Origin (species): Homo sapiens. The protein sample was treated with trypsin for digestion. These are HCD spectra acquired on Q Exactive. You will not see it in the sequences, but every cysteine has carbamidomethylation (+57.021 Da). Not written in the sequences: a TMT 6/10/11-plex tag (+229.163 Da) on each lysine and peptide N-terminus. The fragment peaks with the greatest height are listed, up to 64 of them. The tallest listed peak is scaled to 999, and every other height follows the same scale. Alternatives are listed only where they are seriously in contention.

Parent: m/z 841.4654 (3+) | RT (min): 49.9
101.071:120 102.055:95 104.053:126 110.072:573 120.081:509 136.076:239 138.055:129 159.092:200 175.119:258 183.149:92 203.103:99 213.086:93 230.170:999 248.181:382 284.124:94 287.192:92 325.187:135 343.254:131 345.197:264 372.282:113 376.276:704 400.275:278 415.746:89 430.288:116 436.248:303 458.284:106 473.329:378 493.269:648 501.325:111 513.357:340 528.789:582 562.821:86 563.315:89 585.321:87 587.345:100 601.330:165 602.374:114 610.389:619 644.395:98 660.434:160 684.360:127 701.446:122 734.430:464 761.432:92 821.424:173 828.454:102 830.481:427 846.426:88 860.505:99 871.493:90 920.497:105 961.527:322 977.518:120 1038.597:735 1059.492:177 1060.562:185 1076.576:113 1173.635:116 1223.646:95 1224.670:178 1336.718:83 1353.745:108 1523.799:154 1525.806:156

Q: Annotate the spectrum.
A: 102.055 immonium E; 110.072 immonium H; 136.076 immonium Y; 175.119 y1; 230.170 intact tag; 325.187 int PLN; 343.254 b1; 436.248 b5^2; 493.269 b6^2; 528.789 b7^2; 601.330 y5; 684.360 b10-H2O^2; 734.430 b4; 828.454 y7; 871.493 b5; 961.527 b15^2; 1038.597 y9; 1336.718 y12-NH3; 1353.745 y12

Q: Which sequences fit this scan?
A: LYLDHNALESVPLNLPESLR
Confidence: 0.99